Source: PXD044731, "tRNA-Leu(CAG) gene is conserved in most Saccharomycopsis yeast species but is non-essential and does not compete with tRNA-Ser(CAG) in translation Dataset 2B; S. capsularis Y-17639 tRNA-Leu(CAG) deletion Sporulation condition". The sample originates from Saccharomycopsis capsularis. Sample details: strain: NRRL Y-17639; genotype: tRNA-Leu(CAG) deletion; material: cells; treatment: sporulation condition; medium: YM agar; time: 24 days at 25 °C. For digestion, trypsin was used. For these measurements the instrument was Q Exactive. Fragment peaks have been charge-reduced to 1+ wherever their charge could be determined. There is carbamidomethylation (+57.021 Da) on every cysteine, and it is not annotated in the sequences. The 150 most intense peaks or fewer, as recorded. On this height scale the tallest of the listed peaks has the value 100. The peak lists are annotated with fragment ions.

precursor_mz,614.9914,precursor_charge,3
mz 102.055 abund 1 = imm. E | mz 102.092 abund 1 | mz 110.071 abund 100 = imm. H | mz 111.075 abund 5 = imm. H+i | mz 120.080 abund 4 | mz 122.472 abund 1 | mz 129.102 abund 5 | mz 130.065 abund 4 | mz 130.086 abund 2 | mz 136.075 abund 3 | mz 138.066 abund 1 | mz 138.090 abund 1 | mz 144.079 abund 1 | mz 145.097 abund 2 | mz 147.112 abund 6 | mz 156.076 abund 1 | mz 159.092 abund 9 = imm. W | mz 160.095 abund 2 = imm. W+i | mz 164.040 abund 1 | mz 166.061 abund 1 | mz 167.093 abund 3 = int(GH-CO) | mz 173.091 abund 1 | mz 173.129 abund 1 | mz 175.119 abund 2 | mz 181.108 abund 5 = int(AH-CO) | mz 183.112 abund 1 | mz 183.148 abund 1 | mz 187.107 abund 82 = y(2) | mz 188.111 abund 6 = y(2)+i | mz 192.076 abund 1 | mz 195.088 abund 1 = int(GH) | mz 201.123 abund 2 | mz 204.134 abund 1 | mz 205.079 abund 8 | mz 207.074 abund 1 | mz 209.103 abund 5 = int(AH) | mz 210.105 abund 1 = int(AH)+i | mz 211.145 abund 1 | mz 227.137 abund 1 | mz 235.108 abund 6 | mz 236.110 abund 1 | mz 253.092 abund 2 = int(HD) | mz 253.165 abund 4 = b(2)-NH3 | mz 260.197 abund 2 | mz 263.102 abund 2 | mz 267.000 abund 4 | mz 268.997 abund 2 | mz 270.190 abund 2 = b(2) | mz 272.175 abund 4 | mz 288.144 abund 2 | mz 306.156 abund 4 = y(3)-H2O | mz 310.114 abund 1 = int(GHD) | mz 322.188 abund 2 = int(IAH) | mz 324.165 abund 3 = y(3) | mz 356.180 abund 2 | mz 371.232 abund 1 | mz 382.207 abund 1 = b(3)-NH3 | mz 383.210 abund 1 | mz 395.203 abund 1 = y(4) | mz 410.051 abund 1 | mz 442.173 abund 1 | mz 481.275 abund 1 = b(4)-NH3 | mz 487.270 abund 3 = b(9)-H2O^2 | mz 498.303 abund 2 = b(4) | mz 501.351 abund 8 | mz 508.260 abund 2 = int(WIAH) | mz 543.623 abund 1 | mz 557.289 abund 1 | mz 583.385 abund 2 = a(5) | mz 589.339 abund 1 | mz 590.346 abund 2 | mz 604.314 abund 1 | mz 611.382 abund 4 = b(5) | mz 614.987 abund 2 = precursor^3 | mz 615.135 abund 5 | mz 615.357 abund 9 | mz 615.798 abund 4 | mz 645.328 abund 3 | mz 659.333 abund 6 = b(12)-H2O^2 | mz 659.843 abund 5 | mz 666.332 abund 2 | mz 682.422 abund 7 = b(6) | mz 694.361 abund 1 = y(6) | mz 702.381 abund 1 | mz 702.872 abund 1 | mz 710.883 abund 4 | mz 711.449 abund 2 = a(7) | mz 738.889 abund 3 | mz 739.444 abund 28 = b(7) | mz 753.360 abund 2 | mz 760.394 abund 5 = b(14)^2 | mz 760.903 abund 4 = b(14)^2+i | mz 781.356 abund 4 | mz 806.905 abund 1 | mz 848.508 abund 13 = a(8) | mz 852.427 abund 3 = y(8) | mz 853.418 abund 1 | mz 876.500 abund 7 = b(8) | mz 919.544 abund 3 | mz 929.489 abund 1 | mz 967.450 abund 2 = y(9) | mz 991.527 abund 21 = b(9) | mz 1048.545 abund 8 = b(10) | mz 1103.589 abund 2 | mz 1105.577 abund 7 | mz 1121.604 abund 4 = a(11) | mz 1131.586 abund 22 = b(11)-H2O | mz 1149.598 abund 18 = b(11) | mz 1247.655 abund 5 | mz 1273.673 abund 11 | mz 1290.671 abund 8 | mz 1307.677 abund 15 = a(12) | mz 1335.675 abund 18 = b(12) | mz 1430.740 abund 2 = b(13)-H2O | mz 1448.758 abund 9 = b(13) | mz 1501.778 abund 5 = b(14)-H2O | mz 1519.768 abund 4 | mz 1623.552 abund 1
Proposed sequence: LREVLAGHDGTWIAHPA [99%]
PTMs: none; Precursor error: -0.7 ppm; Share of listed intensity explained: 72%; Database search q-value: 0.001; From protein: Malate synthase (DASC09_033180, A0AAV5QMI8); Termini: one end was not made by the enzyme; Residues whose order the peaks leave open: L1-R2, E3-V4, P16-A17